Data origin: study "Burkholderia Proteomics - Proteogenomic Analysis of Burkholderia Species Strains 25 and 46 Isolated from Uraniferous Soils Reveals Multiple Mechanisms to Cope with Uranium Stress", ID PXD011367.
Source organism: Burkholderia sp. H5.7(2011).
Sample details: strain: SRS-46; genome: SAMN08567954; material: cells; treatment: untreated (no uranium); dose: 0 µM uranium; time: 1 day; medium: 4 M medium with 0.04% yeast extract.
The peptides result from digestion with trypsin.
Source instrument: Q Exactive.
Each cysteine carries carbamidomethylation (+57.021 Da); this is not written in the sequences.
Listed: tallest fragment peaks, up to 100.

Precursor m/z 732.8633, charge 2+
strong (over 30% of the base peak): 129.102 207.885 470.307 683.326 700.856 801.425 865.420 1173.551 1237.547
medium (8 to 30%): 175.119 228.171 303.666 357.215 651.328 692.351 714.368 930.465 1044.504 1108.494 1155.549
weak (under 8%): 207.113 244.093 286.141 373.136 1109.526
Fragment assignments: 175.119 is y1, 865.420 is y7, 1108.494 is y9, 1237.547 is y10, 683.326 is y11++, 228.171 is b2, 357.215 is b3, 801.425 is y7-CH4SO, 930.465 is y8-CH4SO, 1044.504 is y9-CH4SO, 1173.551 is y10-CH4SO, 651.328 is y11-CH4SO++, 373.136 is internal ENE
Rank 1: VKENEPFEVAM[Oxidation]R, 0.90
Matched intensity: 55% | Neutral mass: 1463.712 Da